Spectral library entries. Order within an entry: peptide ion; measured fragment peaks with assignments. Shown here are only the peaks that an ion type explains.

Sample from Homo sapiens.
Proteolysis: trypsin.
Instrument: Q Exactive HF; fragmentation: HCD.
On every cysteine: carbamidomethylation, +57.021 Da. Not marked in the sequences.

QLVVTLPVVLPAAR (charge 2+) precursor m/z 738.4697
169.134 2 internal PV-CO
175.119 3 y1
197.129 9 internal PV
213.160 2 internal LV
214.156 18 a2
224.139 9 b2-H2O
242.150 22 b2
282.182 6 internal LPA
296.197 5 internal PVV
323.207 7 b3-H2O
324.191 10 b3-NH3
341.218 23 b3
397.219 2 y4-NH3
409.282 2 internal LPVV
411.764 2 y8++
413.276 2 internal LVVT
414.246 6 y4
422.275 3 b4-H2O
440.286 2 b4
523.324 5 b5-H2O
524.314 2 b5-NH3
527.335 3 y5
541.337 3 b5
626.405 2 y6
636.405 3 b6-H2O
725.472 2 y7
729.468 2 p-H2O++
822.522 100 y8
935.599 13 y9
1036.654 30 y10
1135.720 23 y11
1234.793 15 y12
Confidence in the match: confident, 99%